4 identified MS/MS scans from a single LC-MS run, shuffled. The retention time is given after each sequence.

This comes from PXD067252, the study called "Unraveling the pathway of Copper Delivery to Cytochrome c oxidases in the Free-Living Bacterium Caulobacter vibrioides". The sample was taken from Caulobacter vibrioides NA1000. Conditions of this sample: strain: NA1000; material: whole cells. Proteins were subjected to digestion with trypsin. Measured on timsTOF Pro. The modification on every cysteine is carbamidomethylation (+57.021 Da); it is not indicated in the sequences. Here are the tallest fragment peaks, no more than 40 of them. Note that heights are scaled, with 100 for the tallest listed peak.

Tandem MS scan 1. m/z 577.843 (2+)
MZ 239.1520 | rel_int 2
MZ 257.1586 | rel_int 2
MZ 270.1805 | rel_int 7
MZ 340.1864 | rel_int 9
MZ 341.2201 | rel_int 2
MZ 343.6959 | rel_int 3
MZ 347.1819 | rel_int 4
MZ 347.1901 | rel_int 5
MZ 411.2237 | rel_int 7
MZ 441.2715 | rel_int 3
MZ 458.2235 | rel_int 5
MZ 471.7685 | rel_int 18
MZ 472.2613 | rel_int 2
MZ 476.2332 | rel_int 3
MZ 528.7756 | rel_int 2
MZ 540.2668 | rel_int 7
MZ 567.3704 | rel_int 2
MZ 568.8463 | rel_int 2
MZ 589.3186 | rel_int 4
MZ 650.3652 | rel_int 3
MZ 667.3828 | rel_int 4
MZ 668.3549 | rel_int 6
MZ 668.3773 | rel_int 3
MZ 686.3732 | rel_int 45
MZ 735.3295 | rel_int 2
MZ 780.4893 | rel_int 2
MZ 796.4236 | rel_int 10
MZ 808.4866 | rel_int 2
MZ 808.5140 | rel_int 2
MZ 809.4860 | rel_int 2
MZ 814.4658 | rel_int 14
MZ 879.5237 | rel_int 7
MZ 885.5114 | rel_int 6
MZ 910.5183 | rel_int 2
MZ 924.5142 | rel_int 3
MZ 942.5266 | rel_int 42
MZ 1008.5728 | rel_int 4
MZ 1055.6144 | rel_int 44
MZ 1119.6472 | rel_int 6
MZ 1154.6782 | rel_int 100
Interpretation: VLGAKPLEAEK
Conf.: near certain
Annotation: internal GAK 257.1586; b3+ 270.1805; internal PLE 340.1864; b4+ 341.2201; y6++ 343.6959; y3+ 347.1901; internal PLEA 411.2237; y4-H2O+ 458.2235; y9++ 471.7685; y4+ 476.2332; internal PLEAE 540.2668; p-H2O++ 568.8463; y5+ 589.3186; y6-H2O+ 668.3549; y6+ 686.3732; b8+ 808.4866; y7+ 814.4658; b9+ 879.5237; y8+ 885.5114; y9-H2O+ 924.5142; y9+ 942.5266; b10+ 1008.5728; y10+ 1055.6144; p+ 1154.6782
Eluted at 21.2 min

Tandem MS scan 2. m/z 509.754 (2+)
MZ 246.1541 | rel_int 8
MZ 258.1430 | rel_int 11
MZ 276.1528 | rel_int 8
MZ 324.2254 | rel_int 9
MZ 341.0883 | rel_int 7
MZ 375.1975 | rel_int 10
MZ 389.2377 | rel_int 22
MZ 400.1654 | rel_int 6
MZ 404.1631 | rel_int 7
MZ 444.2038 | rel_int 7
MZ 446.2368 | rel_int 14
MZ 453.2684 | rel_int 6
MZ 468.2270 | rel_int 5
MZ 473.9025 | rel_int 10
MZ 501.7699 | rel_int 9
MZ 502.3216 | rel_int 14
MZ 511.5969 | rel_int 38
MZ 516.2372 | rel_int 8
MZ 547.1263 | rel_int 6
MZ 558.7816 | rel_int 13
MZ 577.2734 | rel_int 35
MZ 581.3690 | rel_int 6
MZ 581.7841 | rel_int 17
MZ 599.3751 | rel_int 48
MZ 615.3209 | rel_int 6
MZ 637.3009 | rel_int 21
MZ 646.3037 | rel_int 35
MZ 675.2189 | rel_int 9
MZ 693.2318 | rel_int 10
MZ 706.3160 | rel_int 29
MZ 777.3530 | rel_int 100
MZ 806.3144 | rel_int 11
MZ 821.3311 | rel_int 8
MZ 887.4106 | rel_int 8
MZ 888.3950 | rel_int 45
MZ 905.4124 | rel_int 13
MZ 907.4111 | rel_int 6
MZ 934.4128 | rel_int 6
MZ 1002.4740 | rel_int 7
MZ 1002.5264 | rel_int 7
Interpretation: IQAEMAEAR
Conf.: near certain
Annotation: y2+ 246.1541; y3+ 375.1975; y8-H2O++ 444.2038; y4+ 446.2368; y5+ 577.2734; y6+ 706.3160; y7+ 777.3530; y8+ 905.4124
Eluted at 19.4 min

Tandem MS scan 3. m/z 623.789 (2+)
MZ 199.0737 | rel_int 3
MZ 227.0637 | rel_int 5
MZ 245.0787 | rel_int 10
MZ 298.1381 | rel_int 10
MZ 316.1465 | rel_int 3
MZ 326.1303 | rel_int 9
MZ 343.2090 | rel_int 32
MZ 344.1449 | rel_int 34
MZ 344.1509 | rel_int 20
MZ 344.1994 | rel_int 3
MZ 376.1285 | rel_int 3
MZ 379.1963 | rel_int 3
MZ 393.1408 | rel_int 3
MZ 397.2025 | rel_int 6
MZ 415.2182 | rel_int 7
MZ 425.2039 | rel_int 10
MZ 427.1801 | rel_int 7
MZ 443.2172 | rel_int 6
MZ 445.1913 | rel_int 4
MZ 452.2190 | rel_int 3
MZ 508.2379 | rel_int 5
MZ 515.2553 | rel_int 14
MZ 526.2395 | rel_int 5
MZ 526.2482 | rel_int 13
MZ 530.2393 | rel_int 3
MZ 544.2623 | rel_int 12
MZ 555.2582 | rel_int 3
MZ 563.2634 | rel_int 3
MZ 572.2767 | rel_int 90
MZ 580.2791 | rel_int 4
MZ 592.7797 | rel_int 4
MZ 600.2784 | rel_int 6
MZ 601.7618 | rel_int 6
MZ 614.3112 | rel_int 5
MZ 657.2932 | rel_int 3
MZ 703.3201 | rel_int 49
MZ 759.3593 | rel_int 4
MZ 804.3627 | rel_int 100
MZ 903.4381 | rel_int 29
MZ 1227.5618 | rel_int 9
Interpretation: EDVVTMGGDPAR
Conf.: near certain
Annotation: b2-H2O+ 227.0637; b2+ 245.0787; a3+ 316.1465; b3-H2O+ 326.1303; y3+ 343.2090; b3+ 344.1449; a4+ 415.2182; b4-H2O+ 425.2039; b4+ 443.2172; y9++ 452.2190; y5+ 515.2553; b5-H2O+ 526.2482; b5+ 544.2623; y6-NH3+ 555.2582; y6+ 572.2767; b6-H2O+ 657.2932; y7+ 703.3201; y8+ 804.3627; y9+ 903.4381
Eluted at 25.0 min

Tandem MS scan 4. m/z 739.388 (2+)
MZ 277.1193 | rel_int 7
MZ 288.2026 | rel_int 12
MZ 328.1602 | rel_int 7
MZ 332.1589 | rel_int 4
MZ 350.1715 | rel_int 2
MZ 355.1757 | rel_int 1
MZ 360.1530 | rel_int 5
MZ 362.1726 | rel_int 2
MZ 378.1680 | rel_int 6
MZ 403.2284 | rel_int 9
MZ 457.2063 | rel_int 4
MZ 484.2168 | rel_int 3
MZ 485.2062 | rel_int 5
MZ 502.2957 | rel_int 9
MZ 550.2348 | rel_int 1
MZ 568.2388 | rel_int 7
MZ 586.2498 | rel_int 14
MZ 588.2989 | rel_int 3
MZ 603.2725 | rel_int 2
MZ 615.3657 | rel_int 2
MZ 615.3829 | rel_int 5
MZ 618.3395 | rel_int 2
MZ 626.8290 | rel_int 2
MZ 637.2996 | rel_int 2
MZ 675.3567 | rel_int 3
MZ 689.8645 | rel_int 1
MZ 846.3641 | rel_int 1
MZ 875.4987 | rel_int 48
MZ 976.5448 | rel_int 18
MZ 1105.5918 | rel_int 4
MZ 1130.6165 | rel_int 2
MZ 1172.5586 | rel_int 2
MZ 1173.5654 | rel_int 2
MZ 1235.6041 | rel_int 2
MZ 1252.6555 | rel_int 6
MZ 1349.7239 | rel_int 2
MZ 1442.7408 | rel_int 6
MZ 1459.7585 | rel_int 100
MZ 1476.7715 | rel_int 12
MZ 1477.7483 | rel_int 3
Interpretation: QPFETPYLVDLR
Conf.: near certain
Annotation: internal FE 277.1193; y2+ 288.2026; b3-H2O+ 355.1757; internal FET-H2O 360.1530; internal TPY 362.1726; internal FET 378.1680; y3+ 403.2284; b4-H2O+ 484.2168; b4-NH3+ 485.2062; y4+ 502.2957; b5-NH3+ 586.2498; internal PYLVD 588.2989; b5+ 603.2725; y5+ 615.3829; y10++ 626.8290; y11++ 675.3567; b7-NH3+ 846.3641; y7+ 875.4987; y8+ 976.5448; y9+ 1105.5918; b10-H2O+ 1172.5586; b10-H2O+ 13C 1173.5654; y10+ 1252.6555; y11+ 1349.7239
Eluted at 41.0 min